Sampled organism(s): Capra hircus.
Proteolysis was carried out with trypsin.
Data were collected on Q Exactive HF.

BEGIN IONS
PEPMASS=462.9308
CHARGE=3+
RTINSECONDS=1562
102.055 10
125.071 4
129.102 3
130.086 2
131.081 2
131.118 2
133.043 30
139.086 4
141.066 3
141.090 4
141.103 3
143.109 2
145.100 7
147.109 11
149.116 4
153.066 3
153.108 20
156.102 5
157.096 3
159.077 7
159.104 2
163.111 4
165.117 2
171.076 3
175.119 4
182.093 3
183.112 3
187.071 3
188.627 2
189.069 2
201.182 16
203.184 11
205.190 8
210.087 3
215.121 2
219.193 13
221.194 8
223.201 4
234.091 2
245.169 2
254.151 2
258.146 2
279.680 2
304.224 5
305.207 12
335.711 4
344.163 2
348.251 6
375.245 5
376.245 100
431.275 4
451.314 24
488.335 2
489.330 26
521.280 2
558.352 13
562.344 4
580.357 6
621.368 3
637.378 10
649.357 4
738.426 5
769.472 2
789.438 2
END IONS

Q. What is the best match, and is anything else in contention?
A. [+304.2054]-ALC[+57.0215]TGEK[+304.2054] (prob. 0.99)

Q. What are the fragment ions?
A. 451.314 (y1), 580.357 (y2), 637.378 (y3), 738.426 (y4), 376.245 (b1), 489.330 (b2), 649.357 (b3), 562.344 (y2-H2O), 348.251 (a1), 621.368 (a3), 131.081 (int. TG-CO), 141.066 (int. TG-H2O), 159.077 (int. TG), 187.071 (int. GE), 102.055 (imm E), 133.043 (imm C(cam)), 305.207 (whole tag)

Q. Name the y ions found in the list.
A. y1, y2, y3 and y4.

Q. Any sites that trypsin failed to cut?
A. Count: 0.